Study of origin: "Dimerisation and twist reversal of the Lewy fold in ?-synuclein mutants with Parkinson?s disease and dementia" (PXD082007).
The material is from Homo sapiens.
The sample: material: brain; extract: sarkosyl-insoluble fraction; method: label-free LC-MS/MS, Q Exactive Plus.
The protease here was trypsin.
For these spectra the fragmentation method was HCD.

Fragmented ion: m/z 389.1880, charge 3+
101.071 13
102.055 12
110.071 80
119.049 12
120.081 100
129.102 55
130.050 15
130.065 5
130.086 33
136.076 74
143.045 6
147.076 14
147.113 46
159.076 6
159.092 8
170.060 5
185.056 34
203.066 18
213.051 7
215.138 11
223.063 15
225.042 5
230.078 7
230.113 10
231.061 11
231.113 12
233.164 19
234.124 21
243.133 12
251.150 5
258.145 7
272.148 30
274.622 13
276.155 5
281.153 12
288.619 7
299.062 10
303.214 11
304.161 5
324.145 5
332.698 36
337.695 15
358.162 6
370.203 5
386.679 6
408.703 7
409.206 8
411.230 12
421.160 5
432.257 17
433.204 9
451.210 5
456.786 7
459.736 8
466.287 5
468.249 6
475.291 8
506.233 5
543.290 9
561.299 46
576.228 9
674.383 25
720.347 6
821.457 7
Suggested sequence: DDNFIEERK (confidence 0.99)
PTMs: none | Elemental formula: C49H76N14O19 | Monoisotopic mass: 1164.5411 Da | Backbone bonds with an ion: 7 of 8 | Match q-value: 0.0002 | Protein: Sorting nexin-3 (SNX3, O60493) | Protein positions: 111-119 | Species: Homo sapiens
Marked peaks:
120.081,imm F
129.102,y1-H2O
561.299,y4
147.113,y1
130.086,y1-NH3
272.148,y4-H2O^2
674.383,y5
203.066,a2
432.257,y3
337.695,y5^2
281.153,y4^2
411.230,y6^2
102.055,imm E
303.214,y2
231.061,b2
543.290,y4-H2O
459.736,y7-NH3^2
213.051,b2-H2O
821.457,y6
468.249,y7^2